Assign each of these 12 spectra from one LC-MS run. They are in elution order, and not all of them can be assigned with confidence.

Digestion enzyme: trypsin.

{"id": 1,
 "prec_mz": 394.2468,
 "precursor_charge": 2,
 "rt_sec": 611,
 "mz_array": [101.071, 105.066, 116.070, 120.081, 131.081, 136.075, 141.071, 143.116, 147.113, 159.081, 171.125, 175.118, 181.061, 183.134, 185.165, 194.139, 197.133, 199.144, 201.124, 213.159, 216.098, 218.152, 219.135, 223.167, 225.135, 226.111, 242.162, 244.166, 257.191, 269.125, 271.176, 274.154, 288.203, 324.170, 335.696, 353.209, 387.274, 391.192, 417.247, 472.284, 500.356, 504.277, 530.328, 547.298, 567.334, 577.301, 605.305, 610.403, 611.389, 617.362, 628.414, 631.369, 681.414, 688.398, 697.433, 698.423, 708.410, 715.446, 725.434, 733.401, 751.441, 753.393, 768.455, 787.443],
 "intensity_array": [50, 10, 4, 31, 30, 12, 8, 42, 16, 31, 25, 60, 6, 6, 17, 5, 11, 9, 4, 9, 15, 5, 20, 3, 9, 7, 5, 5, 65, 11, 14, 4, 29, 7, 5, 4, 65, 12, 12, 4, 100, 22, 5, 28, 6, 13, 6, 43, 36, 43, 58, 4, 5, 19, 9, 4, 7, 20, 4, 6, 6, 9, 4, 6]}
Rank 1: ASQLVLR at M+1
Confidence: near certain, 99%
Elemental formula: C34H63N11O10; Neutral mass: 786.479 Da (M+1 peak)
Peaks accounted for:
- 500.36: y(4)
- 387.27: y(3)
- 175.12: y(1)
- 628.41: y(5)
- 101.07: Imm-Q
- 611.39: y(5)-NH3
- 131.08: a(2)
- 288.20: y(2)
- 715.45: y(6)
- 271.18: y(2)-NH3
- 269.13: b(3)-H2O
- 697.43: y(6)-H2O
- 698.42: y(6)-NH3

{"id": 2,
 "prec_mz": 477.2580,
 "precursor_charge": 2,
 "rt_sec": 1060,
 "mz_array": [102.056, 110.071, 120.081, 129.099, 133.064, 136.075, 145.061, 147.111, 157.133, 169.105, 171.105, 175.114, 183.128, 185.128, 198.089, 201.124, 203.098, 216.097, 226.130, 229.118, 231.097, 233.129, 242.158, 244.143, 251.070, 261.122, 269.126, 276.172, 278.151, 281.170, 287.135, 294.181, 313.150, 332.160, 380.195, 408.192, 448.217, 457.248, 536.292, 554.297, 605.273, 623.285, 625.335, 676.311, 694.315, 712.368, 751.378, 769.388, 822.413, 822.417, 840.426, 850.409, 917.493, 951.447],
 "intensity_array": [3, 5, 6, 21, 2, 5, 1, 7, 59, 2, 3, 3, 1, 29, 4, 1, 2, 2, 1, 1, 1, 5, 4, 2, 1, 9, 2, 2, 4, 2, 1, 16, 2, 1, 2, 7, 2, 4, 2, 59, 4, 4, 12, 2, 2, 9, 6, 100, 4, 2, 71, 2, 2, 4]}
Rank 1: LAGSAPYFK
Confidence: near certain, 99%
Elemental formula: C46H68N10O12; Neutral mass: 952.501 Da
Peaks accounted for:
- 769.39: y(7)
- 840.43: y(8)
- 554.30: y(4)
- 157.13: a(2)
- 185.13: b(2)
- 294.18: y(2)
- 625.34: y(5)
- 712.37: y(6)
- 261.12: int PY
- 147.11: y(1)
- 408.19: int PYF
- 751.38: y(7)-H2O
- 120.08: Imm-F
- 233.13: int PY-CO
- 136.08: Imm-Y
- 457.25: y(3)
- 198.09: int AGS-H2O
- 822.41: y(8)-H2O
- 276.17: y(2)-H2O
- 313.15: int GSAP
- 216.10: int AGS
- 332.16: int APY
- 287.14: int AGSA
- 145.06: int GS

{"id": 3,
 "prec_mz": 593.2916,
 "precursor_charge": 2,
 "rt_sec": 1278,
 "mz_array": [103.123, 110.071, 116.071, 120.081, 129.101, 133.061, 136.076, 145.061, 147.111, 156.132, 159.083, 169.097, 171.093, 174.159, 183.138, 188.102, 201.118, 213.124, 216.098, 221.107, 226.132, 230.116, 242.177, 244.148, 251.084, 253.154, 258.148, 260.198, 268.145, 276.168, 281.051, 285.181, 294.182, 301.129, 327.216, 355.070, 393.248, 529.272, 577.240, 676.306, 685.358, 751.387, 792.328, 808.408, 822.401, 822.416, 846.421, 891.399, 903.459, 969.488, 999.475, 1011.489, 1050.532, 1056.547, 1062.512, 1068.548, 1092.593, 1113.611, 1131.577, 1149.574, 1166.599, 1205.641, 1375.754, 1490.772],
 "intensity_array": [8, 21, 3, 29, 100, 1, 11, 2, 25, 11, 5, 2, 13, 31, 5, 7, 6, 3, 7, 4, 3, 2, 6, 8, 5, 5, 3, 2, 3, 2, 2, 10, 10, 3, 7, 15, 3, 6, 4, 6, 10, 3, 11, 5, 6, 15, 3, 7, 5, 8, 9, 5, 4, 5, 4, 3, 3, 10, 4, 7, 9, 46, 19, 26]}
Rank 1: NTFHYEVFK at M+1
Confidence: near certain, 99%
Elemental formula: C57H77N13O15; Neutral mass: 1184.569 Da (M+1 peak)
Peaks accounted for:
- 129.10: y(1)-H2O
- 120.08: Imm-F
- 147.11: y(1)
- 110.07: Imm-H
- 822.42: y(6)
- 792.33: b(6)
- 136.08: Imm-Y
- 685.36: y(5)
- 294.18: y(2)
- 969.49: y(7)
- 891.40: b(7)
- 188.10: a(2)
- 216.10: b(2)
- 577.24: int FHYE
- 393.25: y(3)
- 276.17: y(2)-H2O

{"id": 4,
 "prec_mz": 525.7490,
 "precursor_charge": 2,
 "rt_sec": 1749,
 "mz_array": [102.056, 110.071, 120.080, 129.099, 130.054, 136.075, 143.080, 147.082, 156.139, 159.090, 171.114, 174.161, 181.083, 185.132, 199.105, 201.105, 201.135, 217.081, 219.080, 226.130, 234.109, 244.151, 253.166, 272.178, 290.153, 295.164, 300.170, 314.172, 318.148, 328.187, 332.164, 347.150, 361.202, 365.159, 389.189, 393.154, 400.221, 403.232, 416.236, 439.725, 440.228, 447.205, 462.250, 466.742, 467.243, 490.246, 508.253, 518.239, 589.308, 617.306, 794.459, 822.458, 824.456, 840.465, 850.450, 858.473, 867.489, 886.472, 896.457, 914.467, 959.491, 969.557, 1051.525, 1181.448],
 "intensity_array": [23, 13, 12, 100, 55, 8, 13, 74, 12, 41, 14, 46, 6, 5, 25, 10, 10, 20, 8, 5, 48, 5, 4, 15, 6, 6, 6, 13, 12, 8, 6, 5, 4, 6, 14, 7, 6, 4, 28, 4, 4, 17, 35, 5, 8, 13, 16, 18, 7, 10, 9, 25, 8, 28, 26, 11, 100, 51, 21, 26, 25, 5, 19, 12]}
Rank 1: WIM[Oxidation]AVAESQ
Confidence: likely, 65%
Neutral mass: 1049.483 Da
Peaks accounted for:
- 234.11: y(2)
- 159.09: Imm-W
- 102.06: Imm-E
- 217.08: y(2)-NH3
- 518.24: b(4)
- 447.21: b(3)
- 272.18: a(2)
- 490.25: a(4)
- 617.31: b(5)
- 300.17: b(2)

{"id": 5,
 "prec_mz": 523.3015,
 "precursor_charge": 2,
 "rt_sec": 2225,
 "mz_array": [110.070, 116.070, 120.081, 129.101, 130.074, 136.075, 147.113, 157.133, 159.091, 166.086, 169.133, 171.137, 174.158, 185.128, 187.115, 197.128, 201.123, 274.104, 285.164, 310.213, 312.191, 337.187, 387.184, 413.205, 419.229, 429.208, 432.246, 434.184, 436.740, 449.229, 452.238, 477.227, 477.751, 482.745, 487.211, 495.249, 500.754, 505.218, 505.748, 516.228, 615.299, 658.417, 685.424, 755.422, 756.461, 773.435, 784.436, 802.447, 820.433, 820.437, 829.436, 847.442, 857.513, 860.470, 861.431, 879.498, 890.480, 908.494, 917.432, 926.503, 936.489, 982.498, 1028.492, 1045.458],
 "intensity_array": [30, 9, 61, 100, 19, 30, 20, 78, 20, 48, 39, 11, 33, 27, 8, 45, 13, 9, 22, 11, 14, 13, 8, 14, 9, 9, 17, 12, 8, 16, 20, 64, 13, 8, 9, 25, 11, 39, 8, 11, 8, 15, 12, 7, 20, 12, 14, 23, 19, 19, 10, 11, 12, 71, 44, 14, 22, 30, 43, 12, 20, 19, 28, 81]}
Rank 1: ALSDALEVVK at M+1
Confidence: likely, 70%
Neutral mass: 1044.588 Da (M+1 peak)
Peaks accounted for:
- 129.10: y(1)-H2O
- 157.13: a(2)
- 860.47: y(8)
- 185.13: b(2)
- 147.11: y(1)
- 658.42: y(6)
- 773.44: y(7)
- 387.18: b(4)
- 755.42: y(7)-H2O

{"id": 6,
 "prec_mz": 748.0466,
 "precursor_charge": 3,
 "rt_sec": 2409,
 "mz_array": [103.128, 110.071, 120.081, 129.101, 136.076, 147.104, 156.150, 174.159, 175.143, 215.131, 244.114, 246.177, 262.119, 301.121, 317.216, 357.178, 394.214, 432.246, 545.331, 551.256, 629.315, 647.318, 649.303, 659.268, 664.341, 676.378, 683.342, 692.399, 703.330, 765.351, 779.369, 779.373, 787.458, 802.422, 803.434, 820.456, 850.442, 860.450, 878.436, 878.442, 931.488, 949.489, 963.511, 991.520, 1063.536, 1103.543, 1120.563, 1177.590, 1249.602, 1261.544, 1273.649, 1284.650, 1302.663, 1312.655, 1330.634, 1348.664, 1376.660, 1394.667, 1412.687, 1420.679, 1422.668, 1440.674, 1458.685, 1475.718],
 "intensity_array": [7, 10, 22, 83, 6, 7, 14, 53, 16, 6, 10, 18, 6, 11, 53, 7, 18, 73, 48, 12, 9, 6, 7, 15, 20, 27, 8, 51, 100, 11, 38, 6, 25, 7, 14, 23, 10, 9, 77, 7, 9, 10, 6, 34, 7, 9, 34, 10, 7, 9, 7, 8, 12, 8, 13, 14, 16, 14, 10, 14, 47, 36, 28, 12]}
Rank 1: DSMIRKFLEGNSVGMASLER at M+2
Confidence: long shot, 35%
Neutral mass: 2241.118 Da (M+2 peak)
Peaks accounted for:
- 1120.56: b(9)
- 991.52: b(8)
- 120.08: Imm-F
- 1177.59: b(10)
- 949.49: y(9)
- 860.45: b(7)-H2O
- 1103.54: b(9)-NH3
- 1063.54: y(10)
- 1249.60: y(12)
- 1273.65: b(11)-H2O
- 878.44: b(7)

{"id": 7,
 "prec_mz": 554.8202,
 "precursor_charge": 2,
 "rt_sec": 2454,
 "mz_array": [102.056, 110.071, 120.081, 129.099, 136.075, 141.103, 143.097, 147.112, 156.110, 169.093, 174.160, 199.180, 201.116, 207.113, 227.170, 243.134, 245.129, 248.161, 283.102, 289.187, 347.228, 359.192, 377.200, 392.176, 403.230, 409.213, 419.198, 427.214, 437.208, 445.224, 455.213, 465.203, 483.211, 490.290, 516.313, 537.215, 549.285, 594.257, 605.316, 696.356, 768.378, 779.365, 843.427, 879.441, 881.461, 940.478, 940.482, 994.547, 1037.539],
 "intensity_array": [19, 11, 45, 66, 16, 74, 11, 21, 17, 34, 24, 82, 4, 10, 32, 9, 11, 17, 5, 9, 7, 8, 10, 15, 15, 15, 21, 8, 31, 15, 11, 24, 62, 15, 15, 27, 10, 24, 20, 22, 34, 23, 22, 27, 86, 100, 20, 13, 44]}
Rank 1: IILYDLETK at M+1
Confidence: near certain, 99%
Elemental formula: C52H86N10O16; Neutral mass: 1107.626 Da (M+1 peak)
Peaks accounted for:
- 881.46: y(7)
- 199.18: a(2)
- 768.38: y(6)
- 147.11: y(1)
- 605.32: y(5)
- 102.06: Imm-E
- 248.16: y(2)
- 136.08: Imm-Y
- 490.29: y(4)
- 994.55: y(8)
- 377.20: y(3)
- 359.19: y(3)-H2O

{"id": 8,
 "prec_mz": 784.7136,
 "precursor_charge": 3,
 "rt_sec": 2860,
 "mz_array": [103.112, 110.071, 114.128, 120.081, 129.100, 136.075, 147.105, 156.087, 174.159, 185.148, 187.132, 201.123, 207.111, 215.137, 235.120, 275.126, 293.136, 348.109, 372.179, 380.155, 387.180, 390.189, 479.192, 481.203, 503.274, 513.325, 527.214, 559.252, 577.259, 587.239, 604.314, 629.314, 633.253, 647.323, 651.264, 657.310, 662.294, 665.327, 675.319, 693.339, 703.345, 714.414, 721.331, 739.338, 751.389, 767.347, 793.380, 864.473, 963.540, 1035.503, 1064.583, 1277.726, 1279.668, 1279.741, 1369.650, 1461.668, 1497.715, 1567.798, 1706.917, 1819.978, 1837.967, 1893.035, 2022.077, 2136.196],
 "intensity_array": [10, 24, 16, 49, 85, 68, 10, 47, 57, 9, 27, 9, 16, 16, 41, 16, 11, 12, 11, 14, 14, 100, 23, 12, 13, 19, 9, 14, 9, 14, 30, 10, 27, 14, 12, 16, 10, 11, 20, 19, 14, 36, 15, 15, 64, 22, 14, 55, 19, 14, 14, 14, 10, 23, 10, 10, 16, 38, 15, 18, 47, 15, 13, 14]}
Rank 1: FSYETEGTSASGATVIFTLPHH
Confidence: very likely, 90%
Elemental formula: C106H154N26O35; Neutral mass: 2351.119 Da
Peaks accounted for:
- 390.19: y(3)
- 136.08: Imm-Y
- 751.39: y(6)
- 864.47: y(7)
- 120.08: Imm-F
- 604.31: y(5)
- 110.07: Imm-H
- 963.54: y(8)
- 207.11: a(2)
- 275.13: y(2)-H2O
- 1064.58: y(9)
- 503.27: y(4)
- 293.14: y(2)
- 372.18: y(3)-H2O
- 527.21: b(4)

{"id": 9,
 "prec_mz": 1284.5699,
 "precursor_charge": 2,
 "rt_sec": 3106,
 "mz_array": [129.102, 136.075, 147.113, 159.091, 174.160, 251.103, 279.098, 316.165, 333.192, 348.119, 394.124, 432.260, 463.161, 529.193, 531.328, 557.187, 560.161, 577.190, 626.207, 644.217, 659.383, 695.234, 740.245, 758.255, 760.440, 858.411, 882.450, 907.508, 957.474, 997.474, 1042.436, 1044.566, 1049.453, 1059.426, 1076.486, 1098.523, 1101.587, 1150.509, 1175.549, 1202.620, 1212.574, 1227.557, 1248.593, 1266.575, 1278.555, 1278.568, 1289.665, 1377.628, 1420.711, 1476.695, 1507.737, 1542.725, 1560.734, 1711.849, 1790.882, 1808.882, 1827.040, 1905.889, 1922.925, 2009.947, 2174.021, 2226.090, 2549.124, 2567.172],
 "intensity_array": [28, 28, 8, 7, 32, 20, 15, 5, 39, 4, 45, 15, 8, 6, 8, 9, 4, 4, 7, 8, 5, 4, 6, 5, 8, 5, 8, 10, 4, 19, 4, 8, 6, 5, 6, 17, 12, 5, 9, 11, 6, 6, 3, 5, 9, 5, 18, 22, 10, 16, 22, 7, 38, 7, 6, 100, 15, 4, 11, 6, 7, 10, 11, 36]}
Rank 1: DYDYSNPGFSMSTGHFTQVVWK at M+2
Confidence: near certain, 99%
Elemental formula: C117H160N28O36S; Neutral mass: 2567.125 Da (M+2 peak)
Peaks accounted for:
- 1808.88: y(16)
- 394.12: b(3)
- 333.19: y(2)
- 129.10: y(1)-H2O
- 136.08: Imm-Y
- 1507.74: y(13)
- 251.10: a(2)
- 1289.67: y(11)
- 279.10: b(2)
- 432.26: y(3)
- 1101.59: y(9)
- 1202.62: y(10)
- 1922.93: y(17)
- 907.51: y(7)
- 1420.71: y(12)
- 557.19: b(4)
- 760.44: y(6)
- 1044.57: y(8)
- 644.22: b(5)
- 147.11: y(1)
- 531.33: y(4)
- 626.21: b(5)-H2O
- 159.09: Imm-W
- 1711.85: y(15)
- 529.19: a(4)
- 740.25: b(6)-H2O
- 2009.95: y(18)
- 1790.88: y(16)-H2O
- 758.26: b(6)
- 659.38: y(5)
- 316.17: y(2)-NH3
- 1905.89: y(17)-NH3

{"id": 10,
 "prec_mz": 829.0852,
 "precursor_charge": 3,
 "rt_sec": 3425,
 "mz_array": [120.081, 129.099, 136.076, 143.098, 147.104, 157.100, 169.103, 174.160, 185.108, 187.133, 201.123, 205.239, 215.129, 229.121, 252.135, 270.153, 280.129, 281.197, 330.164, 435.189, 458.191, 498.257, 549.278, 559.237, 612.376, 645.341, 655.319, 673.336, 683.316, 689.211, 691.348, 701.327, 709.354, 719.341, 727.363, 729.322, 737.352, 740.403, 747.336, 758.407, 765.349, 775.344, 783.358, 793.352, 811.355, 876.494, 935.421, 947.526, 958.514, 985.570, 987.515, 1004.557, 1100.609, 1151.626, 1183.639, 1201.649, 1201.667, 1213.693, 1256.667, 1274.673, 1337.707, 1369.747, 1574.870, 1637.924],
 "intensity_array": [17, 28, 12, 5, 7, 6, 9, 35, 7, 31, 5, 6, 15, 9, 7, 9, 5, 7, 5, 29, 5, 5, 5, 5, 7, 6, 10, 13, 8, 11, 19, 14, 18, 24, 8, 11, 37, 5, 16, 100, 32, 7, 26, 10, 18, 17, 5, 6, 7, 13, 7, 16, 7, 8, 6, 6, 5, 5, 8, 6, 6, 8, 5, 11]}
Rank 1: VEYGSGPTSGLVGEFGAGGFQAGVIK at M+1
Confidence: very likely, 90%
Elemental formula: C112H170N28O36; Neutral mass: 2484.234 Da (M+1 peak)
Peaks accounted for:
- 876.49: y(9)
- 120.08: Imm-F
- 1004.56: y(11)
- 136.08: Imm-Y
- 229.12: b(2)
- 1151.63: y(12)
- 987.52: y(11)-NH3
- 947.53: y(10)
- 1337.71: y(14)
- 201.12: a(2)
- 935.42: b(10)

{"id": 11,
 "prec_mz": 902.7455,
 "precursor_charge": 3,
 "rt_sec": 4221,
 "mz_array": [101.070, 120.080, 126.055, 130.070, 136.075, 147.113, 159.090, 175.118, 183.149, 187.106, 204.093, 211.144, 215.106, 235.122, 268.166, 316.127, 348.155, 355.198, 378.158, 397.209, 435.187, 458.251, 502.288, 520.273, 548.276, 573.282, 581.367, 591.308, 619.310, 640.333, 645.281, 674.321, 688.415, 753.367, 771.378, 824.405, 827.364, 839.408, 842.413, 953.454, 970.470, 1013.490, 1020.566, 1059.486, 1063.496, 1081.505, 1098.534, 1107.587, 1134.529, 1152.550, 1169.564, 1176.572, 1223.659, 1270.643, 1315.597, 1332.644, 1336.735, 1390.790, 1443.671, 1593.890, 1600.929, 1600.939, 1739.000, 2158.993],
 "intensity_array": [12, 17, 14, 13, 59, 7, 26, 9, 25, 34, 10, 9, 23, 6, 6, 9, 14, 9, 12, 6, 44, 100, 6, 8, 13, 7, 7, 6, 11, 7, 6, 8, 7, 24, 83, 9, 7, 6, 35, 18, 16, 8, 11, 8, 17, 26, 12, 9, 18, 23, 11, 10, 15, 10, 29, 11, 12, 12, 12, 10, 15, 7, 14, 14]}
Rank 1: unknown
Neutral mass: 2705.215 Da

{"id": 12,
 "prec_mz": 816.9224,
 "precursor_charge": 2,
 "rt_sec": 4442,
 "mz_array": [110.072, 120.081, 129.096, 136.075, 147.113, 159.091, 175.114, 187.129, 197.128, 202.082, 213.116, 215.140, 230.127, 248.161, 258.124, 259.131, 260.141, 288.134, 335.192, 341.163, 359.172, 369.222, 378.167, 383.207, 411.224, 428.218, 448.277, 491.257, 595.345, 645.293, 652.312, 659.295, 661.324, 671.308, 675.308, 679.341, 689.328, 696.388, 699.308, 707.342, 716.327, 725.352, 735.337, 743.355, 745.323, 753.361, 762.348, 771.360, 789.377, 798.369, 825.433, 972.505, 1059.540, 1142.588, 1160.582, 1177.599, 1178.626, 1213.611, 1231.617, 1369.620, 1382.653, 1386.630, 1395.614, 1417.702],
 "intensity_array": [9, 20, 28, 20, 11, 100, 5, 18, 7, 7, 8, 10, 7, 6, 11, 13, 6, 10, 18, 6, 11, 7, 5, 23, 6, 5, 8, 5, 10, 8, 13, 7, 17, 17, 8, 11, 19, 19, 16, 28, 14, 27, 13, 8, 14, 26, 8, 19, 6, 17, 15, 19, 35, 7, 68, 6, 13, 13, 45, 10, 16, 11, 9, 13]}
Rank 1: LTWATSFETFLSTK at M+1
Confidence: near certain, 99%
Elemental formula: C77H114N16O23; Neutral mass: 1631.830 Da (M+1 peak)
Peaks accounted for:
- 159.09: Imm-W
- 1160.58: y(10)
- 1231.62: y(11)
- 1059.54: y(9)
- 383.21: b(3)-H2O
- 120.08: Imm-F
- 696.39: y(6)
- 972.51: y(8)
- 335.19: y(3)
- 825.43: y(7)
- 1213.61: y(11)-H2O
- 1417.70: y(12)
- 147.11: y(1)
- 258.12: int WA
- 359.17: int TWA
- 215.14: b(2)
- 288.13: int TW
- 595.35: y(5)
- 448.28: y(4)
- 1142.59: y(10)-H2O
- 230.13: int WA-CO
- 197.13: b(2)-H2O
- 341.16: int TWA-H2O
- 248.16: y(2)
- 260.14: int TW-CO
- 378.17: int FET